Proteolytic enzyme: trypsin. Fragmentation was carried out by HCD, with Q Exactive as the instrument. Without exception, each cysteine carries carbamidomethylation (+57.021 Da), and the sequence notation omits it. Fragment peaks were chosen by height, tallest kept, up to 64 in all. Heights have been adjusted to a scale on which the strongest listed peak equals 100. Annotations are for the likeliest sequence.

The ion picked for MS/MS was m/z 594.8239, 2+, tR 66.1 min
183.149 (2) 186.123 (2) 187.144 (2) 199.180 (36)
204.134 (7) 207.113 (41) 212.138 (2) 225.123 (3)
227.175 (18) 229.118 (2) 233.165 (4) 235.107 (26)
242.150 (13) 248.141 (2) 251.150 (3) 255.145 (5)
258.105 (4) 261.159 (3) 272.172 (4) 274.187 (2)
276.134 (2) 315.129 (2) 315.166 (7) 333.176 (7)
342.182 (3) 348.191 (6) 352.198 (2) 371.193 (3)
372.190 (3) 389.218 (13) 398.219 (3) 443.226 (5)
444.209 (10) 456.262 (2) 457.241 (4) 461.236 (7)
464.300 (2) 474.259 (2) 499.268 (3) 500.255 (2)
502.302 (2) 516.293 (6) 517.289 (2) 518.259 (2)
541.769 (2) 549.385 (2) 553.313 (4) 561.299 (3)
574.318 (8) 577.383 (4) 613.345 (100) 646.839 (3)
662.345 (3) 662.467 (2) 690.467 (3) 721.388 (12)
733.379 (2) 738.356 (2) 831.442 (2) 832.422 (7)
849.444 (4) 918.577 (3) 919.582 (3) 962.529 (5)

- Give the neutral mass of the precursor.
  Multiplying (m/z − 1.00728) by 2 gives a neutral mass of 1187.633 Da.

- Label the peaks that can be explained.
  272.172 is y2 | 516.293 is y4 | 613.345 is y5 | 235.107 is b2 | 348.191 is b3 | 255.145 is y2-17 | 499.268 is y4-17 | 207.113 is a2 | 229.118 is internal ID | 233.165 is internal FL-28 | 261.159 is internal FL | 342.182 is internal PPF

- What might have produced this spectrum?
  - SFLIDPPFPR | 99%
Further peaks fit a co-eluting peptide: LLLQFLQEGK, 2+, precursor 594.85. Ions: 204.134 is y2 | 227.175 is b2 | 333.176 is y3 | 461.236 is y4 | 574.318 is y5 | 721.388 is y6 | 849.444 is y7 | 962.529 is y8